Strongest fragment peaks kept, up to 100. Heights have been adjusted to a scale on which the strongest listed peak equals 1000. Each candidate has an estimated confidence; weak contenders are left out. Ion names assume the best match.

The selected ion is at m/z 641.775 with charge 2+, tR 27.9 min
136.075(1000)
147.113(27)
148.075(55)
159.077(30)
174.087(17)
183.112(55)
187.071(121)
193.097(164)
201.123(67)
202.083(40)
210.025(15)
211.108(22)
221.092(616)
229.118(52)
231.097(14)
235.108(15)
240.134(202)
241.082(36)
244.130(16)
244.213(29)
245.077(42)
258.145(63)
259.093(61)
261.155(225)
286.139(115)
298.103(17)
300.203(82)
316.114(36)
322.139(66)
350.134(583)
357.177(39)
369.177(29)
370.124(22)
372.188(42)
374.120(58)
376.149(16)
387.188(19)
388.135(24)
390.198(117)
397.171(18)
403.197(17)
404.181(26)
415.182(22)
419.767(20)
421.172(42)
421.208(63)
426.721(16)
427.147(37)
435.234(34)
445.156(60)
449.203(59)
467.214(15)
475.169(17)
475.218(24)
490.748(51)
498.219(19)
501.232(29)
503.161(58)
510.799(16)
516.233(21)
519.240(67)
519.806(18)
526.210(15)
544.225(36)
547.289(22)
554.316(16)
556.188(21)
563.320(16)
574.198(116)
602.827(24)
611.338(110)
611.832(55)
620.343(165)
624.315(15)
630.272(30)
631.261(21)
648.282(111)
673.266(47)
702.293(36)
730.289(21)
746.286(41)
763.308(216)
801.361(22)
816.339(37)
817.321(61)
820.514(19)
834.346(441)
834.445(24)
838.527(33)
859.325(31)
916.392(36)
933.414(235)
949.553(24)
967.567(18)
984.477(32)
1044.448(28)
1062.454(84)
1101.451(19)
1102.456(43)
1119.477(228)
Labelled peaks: 136.075 imm. Y, 159.077 int(GE-CO), 187.071 int(GE), 193.097 a2, 201.123 int(EV-CO), 211.108 int(EV-H2O), 221.092 b2, 229.118 int(EV), 231.097 int(EE-CO), 240.134 int(EK-H2O), 241.082 int(EE-H2O), 244.130 y2-NH3, 245.077 int(DE), 258.145 int(EK), 259.093 int(EE), 261.155 y2, 286.139 int(GEV), 298.103 int(ADE-H2O), 316.114 int(ADE), 322.139 a3, 350.134 b3, 357.177 int(GEVA), 369.177 int(EEK-H2O), 370.124 int(EEE-H2O), 372.188 y3-H2O, 374.120 int(DEE), 387.188 int(EEK), 388.135 int(EEE), 390.198 y3, 415.182 int(EVAD), 421.208 a4, 445.156 int(ADEE), 449.203 b4, 467.214 y8++, 501.232 y4-H2O, 503.161 int(DEEE), 516.233 int(EEEK), 519.240 y4, 630.272 y5-H2O, 631.261 y5-NH3, 648.282 y5, 763.308 y6, 816.339 y7-H2O, 817.321 y7-NH3, 834.346 y7, 916.392 y8-NH3, 933.414 y8, 1044.448 y9-H2O, 1062.454 y9, 1102.456 y10-NH3, 1119.477 y10
Top candidate: YGEVADEEEKN (confidence 99%)
Mods: none
Theoretical neutral mass: 1281.5361 Da
Explained intensity: 78%
Backbone bonds with an ion: 9 of 10
Protein's organism: Entamoeba histolytica
Measured neutral mass: 1281.535 Da
Residues whose order the peaks leave open: K10-N11

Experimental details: The analysed material came from Entamoeba histolytica HM-1:IMSS. Digestion was done with trypsin. Recorded on Orbitrap Fusion Lumos.